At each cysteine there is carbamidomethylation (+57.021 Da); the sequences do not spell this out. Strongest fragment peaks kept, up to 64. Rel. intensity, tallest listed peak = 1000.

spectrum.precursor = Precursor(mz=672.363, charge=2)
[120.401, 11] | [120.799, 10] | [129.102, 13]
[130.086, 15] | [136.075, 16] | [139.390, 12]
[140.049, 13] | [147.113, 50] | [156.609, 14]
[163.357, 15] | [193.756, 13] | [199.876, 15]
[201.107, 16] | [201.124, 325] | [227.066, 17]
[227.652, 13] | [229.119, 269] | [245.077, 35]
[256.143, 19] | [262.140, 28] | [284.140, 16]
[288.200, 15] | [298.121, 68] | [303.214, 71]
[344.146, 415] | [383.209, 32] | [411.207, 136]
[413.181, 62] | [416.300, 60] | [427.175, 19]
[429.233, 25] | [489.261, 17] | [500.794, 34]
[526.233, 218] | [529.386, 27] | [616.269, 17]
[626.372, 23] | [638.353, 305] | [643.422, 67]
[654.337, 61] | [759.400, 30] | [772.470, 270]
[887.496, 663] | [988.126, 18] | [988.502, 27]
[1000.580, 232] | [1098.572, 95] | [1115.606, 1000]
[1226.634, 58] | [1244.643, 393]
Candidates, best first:
1. VEDIDENLLRK 0.99
Modified residues: none; Chemical formula: C57H98N16O21; Share of listed intensity explained: 76%; Backbone bonds with an ion: 10 of 10; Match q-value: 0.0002; Protein: X-ray repair cross-complementing protein 6-like (LOC113494785, A0A7E5VL89); Taxon: Trichoplusia ni; Order taken from the database: none
Marked peaks: [(129.102, "y1-H2O"), (130.086, "y1-NH3"), (147.113, "y1"), (201.124, "a2"), (227.066, "internal-ED-H2O"), (229.119, "b2"), (245.077, "internal-ED"), (303.214, "y2"), (344.146, "b3"), (416.300, "y3"), (500.794, "y8 2+"), (529.386, "y4"), (643.422, "y5"), (772.470, "y6"), (887.496, "y7"), (1000.580, "y8"), (1098.572, "y9-NH3"), (1115.606, "y9"), (1226.634, "y10-H2O"), (1244.643, "y10")]

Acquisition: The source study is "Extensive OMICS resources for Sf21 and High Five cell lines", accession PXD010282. Organisms in this study: Spodoptera frugiperda and Trichoplusia ni. The sample: strain: High Five; material: cells; extract: tryptic peptides, high pH reversed-phase prefractionated; method: MaxQuant Andromeda peak list, HCD FTMS. The proteins underwent trypsin digestion. These are deconvoluted peaks, so an ion of higher charge, the precursor included, can appear at its 1+ m/z.